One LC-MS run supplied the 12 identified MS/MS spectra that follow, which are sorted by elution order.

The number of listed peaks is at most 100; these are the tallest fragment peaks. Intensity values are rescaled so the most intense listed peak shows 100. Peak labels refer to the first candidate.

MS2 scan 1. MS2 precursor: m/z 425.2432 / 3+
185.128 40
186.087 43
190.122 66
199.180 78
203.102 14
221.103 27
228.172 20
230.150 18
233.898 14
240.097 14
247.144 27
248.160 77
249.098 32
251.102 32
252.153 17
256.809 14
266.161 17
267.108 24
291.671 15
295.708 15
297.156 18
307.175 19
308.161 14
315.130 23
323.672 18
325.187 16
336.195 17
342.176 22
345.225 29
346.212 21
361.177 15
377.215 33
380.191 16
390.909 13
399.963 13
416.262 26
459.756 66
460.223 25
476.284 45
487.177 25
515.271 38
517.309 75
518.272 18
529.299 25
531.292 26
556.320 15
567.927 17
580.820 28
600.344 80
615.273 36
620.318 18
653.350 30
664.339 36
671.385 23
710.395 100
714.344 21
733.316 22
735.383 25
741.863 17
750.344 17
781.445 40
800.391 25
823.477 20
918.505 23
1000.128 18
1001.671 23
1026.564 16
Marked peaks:
y2 +TK 248.160
y5 +EYI 653.350
y6 +K 781.445
y7 +H 918.505
y7++ 459.756
y9++ +IE 580.820
b4++ 247.144
b8 1026.564
y2-H2O 230.150
y8-H2O++ 515.271
a2 199.180
int. IEH 380.191
Candidates:
1. LIEHKEYITK (prob. 99%)
Order taken from the database: I2-E3, E6-I8, T9-K10
Probably co-isolated: LAM[Oxidation]TAAVR/2 at m/z 424.74, with b2 185.128, y3 345.225, y4 416.262, y5 517.309, y7 735.383

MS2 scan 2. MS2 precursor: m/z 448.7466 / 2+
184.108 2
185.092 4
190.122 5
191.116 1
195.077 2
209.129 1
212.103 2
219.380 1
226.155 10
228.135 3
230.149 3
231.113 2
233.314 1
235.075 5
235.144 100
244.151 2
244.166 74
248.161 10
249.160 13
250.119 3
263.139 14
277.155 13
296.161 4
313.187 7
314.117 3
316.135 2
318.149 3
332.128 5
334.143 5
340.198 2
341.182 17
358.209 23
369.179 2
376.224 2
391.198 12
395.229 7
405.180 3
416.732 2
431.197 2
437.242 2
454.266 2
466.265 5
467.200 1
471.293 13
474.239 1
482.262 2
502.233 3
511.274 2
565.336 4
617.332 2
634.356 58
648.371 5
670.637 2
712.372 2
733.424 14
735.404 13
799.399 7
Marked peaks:
y2 +PK 244.166
y3 +N 358.209
y4 +L 471.293
y5 +Y 634.356
y6 +V 733.424
b2 +YV 263.139
y2-H2O 226.155
y3-H2O 340.198
y3-NH3 341.182
y4-NH3 454.266
y5-NH3 617.332
a2 235.144
int. NP-CO 184.108
int. NP 212.103
int. LN 228.135
int. YL-CO 249.160
int. YL 277.155
int. VYL 376.224
int. YLN 391.198
Candidates:
1. YVYLNPK (prob. 99%)
Order taken from the database: P6-K7

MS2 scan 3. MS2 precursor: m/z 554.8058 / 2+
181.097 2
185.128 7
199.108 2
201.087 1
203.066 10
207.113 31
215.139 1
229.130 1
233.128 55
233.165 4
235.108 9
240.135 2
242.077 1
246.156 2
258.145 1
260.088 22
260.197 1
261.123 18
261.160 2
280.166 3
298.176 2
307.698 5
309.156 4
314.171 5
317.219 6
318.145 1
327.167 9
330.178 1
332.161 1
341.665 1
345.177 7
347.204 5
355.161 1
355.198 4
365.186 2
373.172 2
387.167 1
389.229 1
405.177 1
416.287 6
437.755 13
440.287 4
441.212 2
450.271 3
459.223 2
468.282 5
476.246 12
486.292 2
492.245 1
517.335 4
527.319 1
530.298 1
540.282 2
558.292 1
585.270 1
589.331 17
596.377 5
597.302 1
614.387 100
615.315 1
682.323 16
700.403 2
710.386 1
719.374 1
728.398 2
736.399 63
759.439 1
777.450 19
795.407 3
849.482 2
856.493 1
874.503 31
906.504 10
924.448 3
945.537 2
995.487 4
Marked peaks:
y2 +LK 260.197
y3 +G 317.219
y4 +V 416.287
y5 +T 517.335
y6 +P 614.387
y6++ 307.698
y7 +Y 777.450
y7++ 389.229
y8 +P 874.503
y8++ 437.755
y9 +A 945.537
b2 +YA 235.108
b3 +P 332.161
y6-H2O 596.377
y7-H2O 759.439
y8-H2O 856.493
a2 207.113
int. PT-H2O 181.097
int. PT 199.108
int. PY-CO 233.128
int. TVG-H2O 240.135
int. TVG 258.145
int. PY 261.123
int. PTV-H2O 280.166
int. PTV 298.176
int. PTVG 355.198
int. PYPT 459.223
int. PTVGL 468.282
int. PYPTV 558.292
int. PYPTVG 615.315
Candidates:
1. YAPYPTVGLK (prob. 99%)
Order taken from the database: L9-K10
Probably co-isolated: IAELPGYSMK/2 at m/z 554.79, with b2 185.128, b3 314.171, y3 365.186, y5 585.270, y6 682.323, y7 795.407, y8 924.448, y9 995.487

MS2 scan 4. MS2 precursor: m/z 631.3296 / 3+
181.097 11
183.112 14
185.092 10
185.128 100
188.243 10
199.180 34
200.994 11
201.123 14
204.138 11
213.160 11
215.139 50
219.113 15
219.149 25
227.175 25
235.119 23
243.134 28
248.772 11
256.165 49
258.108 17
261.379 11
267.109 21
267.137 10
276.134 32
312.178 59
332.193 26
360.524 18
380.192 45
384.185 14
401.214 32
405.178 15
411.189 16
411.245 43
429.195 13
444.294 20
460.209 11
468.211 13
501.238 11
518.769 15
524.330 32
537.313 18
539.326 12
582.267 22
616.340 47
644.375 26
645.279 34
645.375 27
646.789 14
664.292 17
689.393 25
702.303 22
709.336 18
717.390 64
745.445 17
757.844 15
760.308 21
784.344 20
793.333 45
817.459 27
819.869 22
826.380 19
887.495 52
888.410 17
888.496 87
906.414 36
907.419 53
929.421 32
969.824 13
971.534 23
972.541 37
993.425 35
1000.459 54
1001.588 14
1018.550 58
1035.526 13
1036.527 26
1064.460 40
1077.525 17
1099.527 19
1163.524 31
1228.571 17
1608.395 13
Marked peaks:
y3 +GQK 332.193
y6 +GNL 616.340
y7 +T 717.390
y9 +AV 887.495
b6 664.292
b7 +E 793.333
b8 +I 906.414
b8-H2O 888.410
Candidates:
1. DKYEGAEIVAVTGNLGQK (prob. 90%)
Order taken from the database: D1-A6, A10-V11, G13-L15, G16-K18
Probably co-isolated: ALAAFQEVAGYQHDM[Oxidation]AR/3 at m/z 631.97, with b2 185.128, b3 256.165, y5 645.279, y8 993.425, y9 1064.460, y10 1163.524

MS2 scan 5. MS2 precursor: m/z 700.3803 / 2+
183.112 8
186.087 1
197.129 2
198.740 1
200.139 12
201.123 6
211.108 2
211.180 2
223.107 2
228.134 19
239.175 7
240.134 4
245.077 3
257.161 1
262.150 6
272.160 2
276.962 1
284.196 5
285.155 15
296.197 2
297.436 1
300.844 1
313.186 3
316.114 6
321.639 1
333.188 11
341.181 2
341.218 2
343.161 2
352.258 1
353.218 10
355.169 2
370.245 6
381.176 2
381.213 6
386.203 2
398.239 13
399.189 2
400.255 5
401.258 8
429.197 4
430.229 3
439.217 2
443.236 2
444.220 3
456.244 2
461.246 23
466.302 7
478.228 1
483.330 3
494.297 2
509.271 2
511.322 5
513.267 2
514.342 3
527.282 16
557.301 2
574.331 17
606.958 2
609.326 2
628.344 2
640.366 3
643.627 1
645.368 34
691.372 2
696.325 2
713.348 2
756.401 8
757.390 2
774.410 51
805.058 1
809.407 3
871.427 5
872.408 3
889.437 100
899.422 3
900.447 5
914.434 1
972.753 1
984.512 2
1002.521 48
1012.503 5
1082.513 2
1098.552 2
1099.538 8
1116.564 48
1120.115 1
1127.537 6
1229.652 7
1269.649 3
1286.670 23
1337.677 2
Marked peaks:
y2 +SR 262.150
y3 +A 333.188
y4 +Q 461.246
y5 +I 574.331
y6 +A 645.368
y7 +E 774.410
y8 +D 889.437
y9 +L 1002.521
y10 +N 1116.564
y11 +L 1229.652
y12 +G 1286.670
b3 +IGL 284.196
b4 +N 398.239
b5 +L 511.322
y4-H2O 443.236
y4-NH3 444.220
y5-NH3 557.301
y6-NH3 628.344
y7-H2O 756.401
y7-NH3 757.390
y8-H2O 871.427
y8-NH3 872.408
y9-H2O 984.512
y10-H2O 1098.552
y10-NH3 1099.538
y12-NH3 1269.649
b4-NH3 381.213
b5-NH3 494.297
b6-NH3 609.326
b8-NH3 809.407
a4 370.245
a5 483.330
prec-H2O++ 691.372
int. LN-CO 200.139
int. LN 228.134
int. DE 245.077
int. GLN 285.155
int. AIQ 313.186
int. DEA 316.114
int. LNL 341.218
int. NLD 343.161
int. LDEA 429.197
int. LNLD 456.244
Candidates:
1. IGLNLDEAIQASR (prob. 99%)
Order taken from the database: S12-R13
Probably co-isolated: SLANIMELPPGEK/2 at m/z 699.87, with b2 201.123, b3 272.160, b4 386.203, y4 430.229, y5 527.282, y6 640.366, y8 900.447

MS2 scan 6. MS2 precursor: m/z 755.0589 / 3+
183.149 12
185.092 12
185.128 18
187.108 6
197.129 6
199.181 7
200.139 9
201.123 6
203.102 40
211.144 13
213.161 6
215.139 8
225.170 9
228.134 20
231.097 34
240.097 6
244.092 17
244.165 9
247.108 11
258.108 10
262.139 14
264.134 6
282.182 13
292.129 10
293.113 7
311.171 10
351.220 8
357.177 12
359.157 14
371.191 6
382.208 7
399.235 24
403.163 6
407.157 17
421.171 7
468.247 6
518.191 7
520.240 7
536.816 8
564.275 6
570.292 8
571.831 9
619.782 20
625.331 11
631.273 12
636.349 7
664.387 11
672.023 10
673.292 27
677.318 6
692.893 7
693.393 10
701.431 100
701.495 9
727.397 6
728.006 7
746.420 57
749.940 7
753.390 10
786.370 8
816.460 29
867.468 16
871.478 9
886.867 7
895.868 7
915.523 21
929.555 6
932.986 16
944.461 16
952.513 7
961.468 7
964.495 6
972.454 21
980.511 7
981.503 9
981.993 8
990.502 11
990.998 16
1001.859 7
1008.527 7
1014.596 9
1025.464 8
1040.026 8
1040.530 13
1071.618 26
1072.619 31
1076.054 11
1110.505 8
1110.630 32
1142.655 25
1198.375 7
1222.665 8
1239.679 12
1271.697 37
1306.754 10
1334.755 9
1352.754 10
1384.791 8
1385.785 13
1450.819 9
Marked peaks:
y7 929.555
y11++ 664.387
y14++ +YNE 867.468
y15++ +M 932.986
y16++ +D 990.502
y17++ +V 1040.026
b2 +IA 185.128
y16-H2O++ 981.503
y16-NH3++ 981.993
y16++ 13C 990.998
y17++ 13C 1040.530
Candidates:
1. IAVDMYNEGLIDEKEVLRR (prob. 90%)
Order taken from the database: I1-A2, Y6-E8, G9-D12, E13-R19
Probably co-isolated: TEQYENLIEAGVVDPTKVTR/3 at m/z 754.72, with b2 231.097, b3 359.157, y6 701.431, y7 816.460, y8 915.523, y9 1014.596, y10 1071.618, y11 1142.655, y12 1271.697, y13 1384.791

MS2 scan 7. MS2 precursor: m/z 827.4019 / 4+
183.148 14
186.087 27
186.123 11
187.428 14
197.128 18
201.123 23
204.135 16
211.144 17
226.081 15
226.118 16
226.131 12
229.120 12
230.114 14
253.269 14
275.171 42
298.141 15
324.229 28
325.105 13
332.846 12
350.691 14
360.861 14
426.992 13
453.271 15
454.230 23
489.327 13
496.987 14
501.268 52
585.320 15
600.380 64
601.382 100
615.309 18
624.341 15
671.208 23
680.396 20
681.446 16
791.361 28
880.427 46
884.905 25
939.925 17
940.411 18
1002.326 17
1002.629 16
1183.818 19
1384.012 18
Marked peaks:
y2 +GK 204.135
y3 +A 275.171
y5 +PE 501.268
y6 +N 615.309
y8 +HQ 880.427
y14++ 791.361
b2 +EV 229.120
b5 +KDL 585.320
y2-H2O 186.123
y16-NH3++ 939.925
b4-H2O 454.230
b6-H2O 680.396
a2 201.123
int. PEA 298.141
Candidates:
1. EVKDLIGQNAELTQWTDQDLEHQNPEAGK (prob. 90%)
Order taken from the database: E1-V2, K3-L5, I6-W15, T16-E21, H22-Q23, P25-E26, G28-K29

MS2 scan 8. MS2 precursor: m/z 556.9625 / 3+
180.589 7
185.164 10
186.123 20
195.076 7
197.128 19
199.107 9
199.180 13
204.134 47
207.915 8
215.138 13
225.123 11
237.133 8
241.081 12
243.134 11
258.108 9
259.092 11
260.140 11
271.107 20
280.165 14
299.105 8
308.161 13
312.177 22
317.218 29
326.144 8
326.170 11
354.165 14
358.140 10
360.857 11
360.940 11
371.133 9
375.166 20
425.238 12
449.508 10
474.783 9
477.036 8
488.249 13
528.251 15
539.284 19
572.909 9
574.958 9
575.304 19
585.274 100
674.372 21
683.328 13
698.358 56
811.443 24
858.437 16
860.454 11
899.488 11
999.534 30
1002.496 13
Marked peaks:
y2 +HR 312.177
y4 +SE 528.251
y5 +G 585.274
y6 +I 698.358
y7 +L 811.443
b3 +NPY 375.166
b4 +L 488.249
b7 +LQE 858.437
b2-NH3 195.076
b3-NH3 358.140
Candidates:
1. NPYLLQELIGSEHR (prob. 99%)
Order taken from the database: N1-Y3, L5-E7, S11-E12, H13-R14

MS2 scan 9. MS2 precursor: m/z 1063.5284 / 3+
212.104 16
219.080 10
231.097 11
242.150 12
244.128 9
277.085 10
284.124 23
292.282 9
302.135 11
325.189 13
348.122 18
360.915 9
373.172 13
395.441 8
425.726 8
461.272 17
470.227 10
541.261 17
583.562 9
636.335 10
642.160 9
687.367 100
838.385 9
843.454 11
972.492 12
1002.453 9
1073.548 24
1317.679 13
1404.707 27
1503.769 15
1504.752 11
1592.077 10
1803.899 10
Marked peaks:
y4 461.272
y6 +PE 687.367
y8 +GV 843.454
y9 +E 972.492
y10 +T 1073.548
y12 +MI 1317.679
y13 +S 1404.707
y14 +V 1503.769
b3 +ATE 302.135
b4 +A 373.172
b3-H2O 284.124
int. PN 212.104
int. AM[Oxidation] 219.080
int. TE 231.097
int. IQ 242.150
int. KD 244.128
int. M[Oxidation]E 277.085
int. PNI 325.189
int. AM[Oxidation]E 348.122
int. PEKD 470.227
int. PEKDA 541.261
Candidates:
1. ATEAAM[Oxidation]EALESPNIQLVSMITEGVPEKDAK (prob. 90%)
Order taken from the database: A1-E3, A5-L16, M19-I20, G23-V24, P25-E26, K27-K30

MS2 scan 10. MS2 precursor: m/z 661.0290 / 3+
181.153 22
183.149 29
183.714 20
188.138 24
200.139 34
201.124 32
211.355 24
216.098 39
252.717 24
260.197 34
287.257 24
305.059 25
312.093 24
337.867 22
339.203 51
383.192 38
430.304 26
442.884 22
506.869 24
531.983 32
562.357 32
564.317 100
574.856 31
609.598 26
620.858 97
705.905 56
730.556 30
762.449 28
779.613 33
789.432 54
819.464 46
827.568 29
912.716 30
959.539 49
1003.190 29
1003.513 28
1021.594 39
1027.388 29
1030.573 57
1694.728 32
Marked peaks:
y2 +LK 260.197
y4 +GI 430.304
y8 827.568
y11++ +SYA 574.856
y13++ +FD 705.905
y14++ +L 762.449
y15++ +N 819.464
b3 +SGA 216.098
Candidates:
1. SGAQNLFDSYAGKVLGILK (prob. 90%)
Order taken from the database: S1-A3, F7-D8, S9-A11, G12-L15, G16-I17, L18-K19

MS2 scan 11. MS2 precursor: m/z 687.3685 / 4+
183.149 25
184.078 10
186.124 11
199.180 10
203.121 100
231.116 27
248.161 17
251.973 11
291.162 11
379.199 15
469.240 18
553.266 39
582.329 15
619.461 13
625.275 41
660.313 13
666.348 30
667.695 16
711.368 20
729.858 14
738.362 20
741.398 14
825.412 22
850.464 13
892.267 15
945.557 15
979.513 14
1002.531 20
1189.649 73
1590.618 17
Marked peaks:
y2 +TK 248.161
y3 +M 379.199
y5 +SS 553.266
y6 +I 666.348
y8 +AI 850.464
y9 +E 979.513
y11 +PI 1189.649
b2 +MV 231.116
a2 203.121
int. PKQD 469.240
int. PKQDL 582.329
int. PKQDLE 711.368
Candidates:
1. MVPKQDLENINFKPIEAIISSMTK (prob. 90%)
Order taken from the database: M1-V2, P3-K13, P14-I15, A17-I18, T23-K24

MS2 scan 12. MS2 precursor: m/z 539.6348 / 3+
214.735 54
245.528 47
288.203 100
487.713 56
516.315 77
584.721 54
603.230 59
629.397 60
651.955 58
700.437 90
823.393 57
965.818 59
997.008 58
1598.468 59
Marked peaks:
y2 +IR 288.203
y4 +LD 516.315
y5 +L 629.397
y6 +A 700.437
Candidates:
1. ESTLPEFLALLDIR (prob. 90%)
Order taken from the database: E1-L8, L11-D12, I13-R14

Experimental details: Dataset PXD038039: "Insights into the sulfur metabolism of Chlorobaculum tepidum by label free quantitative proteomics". Species: Chlorobaculum tepidum TLS. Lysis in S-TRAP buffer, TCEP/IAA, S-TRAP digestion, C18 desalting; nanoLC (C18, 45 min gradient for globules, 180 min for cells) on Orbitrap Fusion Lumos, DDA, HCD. Experimental condition: material: whole cell lysate; time: 40 hours post incubation. Cleaved with trypsin. MS2 fragmentation method: HCD.